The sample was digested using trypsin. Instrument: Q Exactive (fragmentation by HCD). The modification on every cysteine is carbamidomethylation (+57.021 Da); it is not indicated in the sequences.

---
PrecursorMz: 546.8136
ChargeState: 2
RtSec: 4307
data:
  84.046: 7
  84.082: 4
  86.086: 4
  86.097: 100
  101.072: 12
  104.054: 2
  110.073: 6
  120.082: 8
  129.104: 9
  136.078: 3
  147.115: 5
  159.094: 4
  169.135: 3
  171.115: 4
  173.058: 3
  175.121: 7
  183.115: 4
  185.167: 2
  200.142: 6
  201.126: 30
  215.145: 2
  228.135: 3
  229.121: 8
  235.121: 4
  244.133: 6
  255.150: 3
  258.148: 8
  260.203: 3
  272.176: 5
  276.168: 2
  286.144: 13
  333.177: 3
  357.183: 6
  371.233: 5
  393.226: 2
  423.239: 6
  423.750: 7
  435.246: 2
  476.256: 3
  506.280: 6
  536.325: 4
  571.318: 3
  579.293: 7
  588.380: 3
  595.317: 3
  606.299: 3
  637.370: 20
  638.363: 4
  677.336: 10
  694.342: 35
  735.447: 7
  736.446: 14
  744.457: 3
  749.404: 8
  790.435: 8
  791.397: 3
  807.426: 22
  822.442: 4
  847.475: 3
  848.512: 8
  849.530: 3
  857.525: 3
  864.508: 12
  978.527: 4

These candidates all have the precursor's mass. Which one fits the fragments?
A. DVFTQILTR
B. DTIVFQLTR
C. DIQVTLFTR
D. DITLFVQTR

DIQVTLFTR (C). Tally of matched b and y ions: 2 for A, 2 for B, 9 for C and 4 for D.

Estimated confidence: 0.99
Marked peaks: {"84.046": "imm(Q-NH3)", "86.097": "imm(L/I)", "101.072": "imm(Q)", "120.082": "imm(F)", "175.121": "y(1)", "200.142": "internal QV-CO", "201.126": "a(2)", "228.135": "internal QV", "229.121": "b(2)", "276.168": "y(2)", "357.183": "b(3)", "423.239": "y(3)", "423.750": "y(7)-H2O²⁺", "536.325": "y(4)", "637.370": "y(5)", "736.446": "y(6)", "847.475": "y(7)-NH3", "864.508": "y(7)"}